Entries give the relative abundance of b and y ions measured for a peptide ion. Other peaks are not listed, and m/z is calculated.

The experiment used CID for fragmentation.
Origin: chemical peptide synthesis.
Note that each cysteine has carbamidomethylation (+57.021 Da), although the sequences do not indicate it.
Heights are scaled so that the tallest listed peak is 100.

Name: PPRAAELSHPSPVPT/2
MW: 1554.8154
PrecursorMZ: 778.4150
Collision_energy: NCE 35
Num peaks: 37
217.118 1 y2
316.187 1 y3
351.214 1 b3
368.211 1 b7^2+
411.211 1 y8^2+
411.727 1 b8^2+
413.239 3 y4
422.251 1 b4
480.257 3 b9^2+
493.288 1 b5
500.271 1 y5
528.783 2 b10^2+
532.275 1 y10^2+
572.299 14 b11^2+
597.324 14 y6
603.312 1 y12^2+
620.825 5 b12^2+
622.331 7 b6
670.359 100 b13^2+
681.362 4 y13^2+
718.886 7 b14^2+
729.889 3 y14^2+
734.383 6 y7
735.415 5 b7
821.415 2 y8
822.447 4 b8
934.499 3 y9
959.506 46 b9
1056.558 1 b10
1063.542 1 y10
1134.579 1 y11
1143.591 4 b11
1205.616 1 y12
1240.643 1 b12
1339.712 6 b13
1361.717 1 y13
1458.770 1 y14

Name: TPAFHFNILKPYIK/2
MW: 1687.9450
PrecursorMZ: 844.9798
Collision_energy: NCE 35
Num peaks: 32
260.197 5 y2
270.145 3 b3
408.195 1 b7^2+
417.213 6 b4
423.260 7 y3
520.313 100 y4
521.279 31 b9^2+
554.272 9 b5
568.347 3 y9^2+
585.327 4 b10^2+
636.877 21 y10^2+
648.408 33 y5
701.341 25 b6
710.411 72 y11^2+
715.385 12 b12^2+
745.930 29 y12^2+
761.492 22 y6
771.927 19 b13^2+
794.456 20 y13^2+
815.383 22 b7
874.576 8 y7
928.468 27 b8
988.619 27 y8
1041.552 57 b9
1135.687 36 y9
1169.647 65 b10
1266.699 1 b11
1272.746 28 y10
1419.815 8 y11
1429.763 5 b12
1490.852 5 y12
1542.847 4 b13

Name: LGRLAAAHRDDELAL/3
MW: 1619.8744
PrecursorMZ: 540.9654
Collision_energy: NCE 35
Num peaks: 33
171.113 1 b2
203.139 6 y2
256.171 1 b5^2+
316.223 1 y3
327.208 1 b7^2+
327.214 1 b3
395.738 1 b8^2+
416.214 1 y7^2+
440.298 1 b4
445.266 1 y4
473.788 50 b9^2+
484.743 3 y8^2+
511.335 1 b5
520.262 1 y9^2+
531.302 3 b10^2+
555.781 1 y10^2+
560.293 1 y5
582.372 1 b6
588.815 5 b11^2+
591.299 1 y11^2+
647.841 1 y12^2+
653.337 19 b12^2+
653.409 19 b7
675.320 1 y6
709.879 73 b13^2+
725.892 5 y13^2+
745.397 100 b14^2+
754.402 3 y14^2+
790.468 1 b8
831.421 1 y7
968.480 1 y8
1039.517 1 y9
1110.554 1 y10

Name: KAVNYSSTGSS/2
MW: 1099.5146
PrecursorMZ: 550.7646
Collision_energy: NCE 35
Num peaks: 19
193.082 2 y2
250.103 8 y3
299.208 17 b3
351.151 7 y4
413.251 18 b4
438.183 12 y5
454.727 11 b9^2+
498.243 100 b10^2+
525.215 47 y6
576.314 53 b5
663.346 23 b6
688.278 19 y7
750.378 20 b7
802.321 20 y8
851.426 23 b8
901.390 6 y9
908.447 51 b9
972.427 3 y10
995.479 18 b10